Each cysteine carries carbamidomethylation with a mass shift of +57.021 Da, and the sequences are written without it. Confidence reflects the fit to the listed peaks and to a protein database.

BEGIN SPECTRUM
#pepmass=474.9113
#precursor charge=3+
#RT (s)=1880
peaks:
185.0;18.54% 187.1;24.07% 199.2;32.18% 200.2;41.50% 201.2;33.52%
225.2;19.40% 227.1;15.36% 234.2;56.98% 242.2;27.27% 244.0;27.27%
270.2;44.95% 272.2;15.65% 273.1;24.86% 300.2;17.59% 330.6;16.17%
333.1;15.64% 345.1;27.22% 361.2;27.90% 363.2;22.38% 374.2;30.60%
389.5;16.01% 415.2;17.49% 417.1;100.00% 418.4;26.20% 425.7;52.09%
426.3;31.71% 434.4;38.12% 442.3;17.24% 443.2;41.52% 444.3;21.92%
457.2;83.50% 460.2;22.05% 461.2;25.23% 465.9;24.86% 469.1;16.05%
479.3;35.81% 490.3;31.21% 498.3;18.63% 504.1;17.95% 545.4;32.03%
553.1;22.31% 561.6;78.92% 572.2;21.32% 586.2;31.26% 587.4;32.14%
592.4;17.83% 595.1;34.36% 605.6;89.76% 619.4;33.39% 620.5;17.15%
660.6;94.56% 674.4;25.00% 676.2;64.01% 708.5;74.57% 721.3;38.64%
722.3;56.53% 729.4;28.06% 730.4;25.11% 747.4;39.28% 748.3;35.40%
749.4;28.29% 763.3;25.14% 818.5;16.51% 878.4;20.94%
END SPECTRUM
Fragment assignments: y2 +SK = 234.2; y3 +E = 363.2; y5 +EL = 605.6; y6 +A = 676.2; y7 +S = 763.3; y8 +D = 878.4; y9^2+ +Q = 504.1; b2 +RI = 270.2; b3 +F = 417.1; b4 +Q = 545.4; b4^2+ = 273.1; b6 +DS = 747.4; b6^2+ = 374.2; b7 +A = 818.5; y3-H2O = 345.1; b6-H2O = 729.4; a2 = 242.2; p-H2O^3+ = 469.1
Rank 1: RIFQDSAELESK, probability 0.99
Modified residues: none; Molecular formula: C61H99N17O22; Precursor error: -2.1 ppm; Matched intensity: 32%; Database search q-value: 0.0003; From protein: Ribonucleoside-diphosphate reductase subunit M2 (Rrm2, P11157); Residues: 50-61; Neutral mass: 1421.712 Da

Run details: The sample material stems from Mus musculus. Conditions of this sample: material: oncogene-expressing (E1A, HRas G12V) mouse embryonic fibroblasts; genotype: control shRNA (Renilla); medium: DMEM with 10% FBS. Digestion enzyme: trypsin. The instrument was Orbitrap Eclipse, and the fragmentation method was HCD. MS2 resolution: low (0.5 m/z tolerance).